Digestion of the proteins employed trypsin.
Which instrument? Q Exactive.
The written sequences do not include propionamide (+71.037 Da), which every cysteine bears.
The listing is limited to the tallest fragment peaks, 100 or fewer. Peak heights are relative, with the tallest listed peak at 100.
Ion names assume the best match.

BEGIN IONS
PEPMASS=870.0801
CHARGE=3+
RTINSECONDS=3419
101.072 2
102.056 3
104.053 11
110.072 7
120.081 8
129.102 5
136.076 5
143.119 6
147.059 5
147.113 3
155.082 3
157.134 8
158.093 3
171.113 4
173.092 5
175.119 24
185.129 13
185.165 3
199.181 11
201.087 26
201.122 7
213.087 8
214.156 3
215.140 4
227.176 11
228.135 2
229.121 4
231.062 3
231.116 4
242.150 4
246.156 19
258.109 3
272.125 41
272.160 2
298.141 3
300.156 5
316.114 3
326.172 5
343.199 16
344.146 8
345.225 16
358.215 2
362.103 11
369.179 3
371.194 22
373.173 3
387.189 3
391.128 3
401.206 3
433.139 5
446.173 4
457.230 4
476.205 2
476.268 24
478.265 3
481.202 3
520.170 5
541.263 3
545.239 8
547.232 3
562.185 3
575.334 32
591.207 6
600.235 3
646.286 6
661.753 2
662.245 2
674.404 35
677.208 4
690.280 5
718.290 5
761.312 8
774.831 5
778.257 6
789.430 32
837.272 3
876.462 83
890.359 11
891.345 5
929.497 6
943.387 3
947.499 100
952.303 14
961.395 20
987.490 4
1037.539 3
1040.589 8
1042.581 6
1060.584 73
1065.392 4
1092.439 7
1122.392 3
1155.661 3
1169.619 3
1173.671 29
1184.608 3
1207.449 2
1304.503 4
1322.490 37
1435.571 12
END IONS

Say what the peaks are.
102.056,imm(E)
104.053,imm(M)
143.119,internal AV-CO
157.134,internal LA-CO
158.093,y1-NH3
171.113,internal AV
173.092,a2
175.119,y1
185.129,internal LA
199.181,internal II-CO
201.087,b2
201.122,internal DI-CO
227.176,internal II
229.121,internal DI
231.062,internal DD
231.116,internal VM
246.156,y2
272.125,b3
272.160,internal LAS
300.156,internal EAV
316.114,internal DEA
343.199,a4
344.146,internal DDI
345.225,y3
362.103,internal MDD
371.194,b4
373.173,internal ASDV
387.189,internal LASD
391.128,internal CTD
401.206,internal SDVV
433.139,internal AMDD
457.230,internal DDII
476.268,y4
520.170,internal CTDE
545.239,b5
575.334,y5
646.286,b6
674.404,y6
761.312,b7
789.430,y7
876.462,y8
890.359,b8
929.497,y9-H2O
943.387,b9-H2O
947.499,y9
961.395,b9
1042.581,y10-H2O
1060.584,y10
1092.439,b10
1155.661,y11-H2O
1173.671,y11
1322.490,b12
1435.571,b13

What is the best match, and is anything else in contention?
* AEAVCTDEAMDDIILASDVVMVAR [99%]